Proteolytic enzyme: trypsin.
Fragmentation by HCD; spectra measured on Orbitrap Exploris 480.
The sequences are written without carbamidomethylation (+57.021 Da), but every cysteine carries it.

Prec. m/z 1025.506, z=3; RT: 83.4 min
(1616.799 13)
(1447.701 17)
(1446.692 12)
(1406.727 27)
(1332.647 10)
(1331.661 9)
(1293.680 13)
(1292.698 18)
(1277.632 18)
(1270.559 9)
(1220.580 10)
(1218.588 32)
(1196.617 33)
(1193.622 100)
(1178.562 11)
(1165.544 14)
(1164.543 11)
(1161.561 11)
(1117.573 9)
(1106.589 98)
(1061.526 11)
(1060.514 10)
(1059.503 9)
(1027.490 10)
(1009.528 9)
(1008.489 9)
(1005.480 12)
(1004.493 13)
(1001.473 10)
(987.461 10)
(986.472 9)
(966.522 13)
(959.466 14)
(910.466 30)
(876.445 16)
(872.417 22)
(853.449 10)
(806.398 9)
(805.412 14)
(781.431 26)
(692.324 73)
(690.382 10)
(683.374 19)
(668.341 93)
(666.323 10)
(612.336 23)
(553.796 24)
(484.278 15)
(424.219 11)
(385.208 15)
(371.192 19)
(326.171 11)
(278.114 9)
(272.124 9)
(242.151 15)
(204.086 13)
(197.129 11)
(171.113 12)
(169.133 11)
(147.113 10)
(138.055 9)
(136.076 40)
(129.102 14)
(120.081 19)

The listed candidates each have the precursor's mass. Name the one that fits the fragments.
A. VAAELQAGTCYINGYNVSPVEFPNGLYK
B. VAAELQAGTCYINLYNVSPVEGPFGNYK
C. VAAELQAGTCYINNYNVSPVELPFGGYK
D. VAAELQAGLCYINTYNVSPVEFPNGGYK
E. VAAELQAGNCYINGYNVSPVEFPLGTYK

VAAELQAGTCYINNYNVSPVELPFGGYK, listed as C. b and y ions that find a matching peak: 10 for A, 11 for B, 20 for C, 8 for D and 7 for E.

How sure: 99%
Assignments:
| m/z | ion |
|---|---|
| 120.081 | imm. F |
| 129.102 | y1-H2O+ |
| 136.076 | imm. Y |
| 147.113 | y1+ |
| 169.133 | int PV-CO |
| 171.113 | b2+ |
| 197.129 | int PV |
| 242.151 | b3+ |
| 272.124 | int AAE |
| 278.114 | int NY |
| 326.171 | int PVE |
| 371.192 | b4+ |
| 385.208 | int AAEL |
| 424.219 | y4+ |
| 484.278 | b5+ |
| 553.796 | y10++ |
| 612.336 | b6+ |
| 668.341 | y6+ |
| 683.374 | b7+ |
| 781.431 | y7+ |
| 910.466 | y8+ |
| 1001.473 | b10+ |
| 1009.528 | y9+ |
| 1106.589 | y10+ |
| 1164.543 | b11+ |
| 1165.544 | b11+ isotope |
| 1193.622 | y11+ |
| 1277.632 | b12+ |
| 1292.698 | y12+ |
| 1406.727 | y13+ |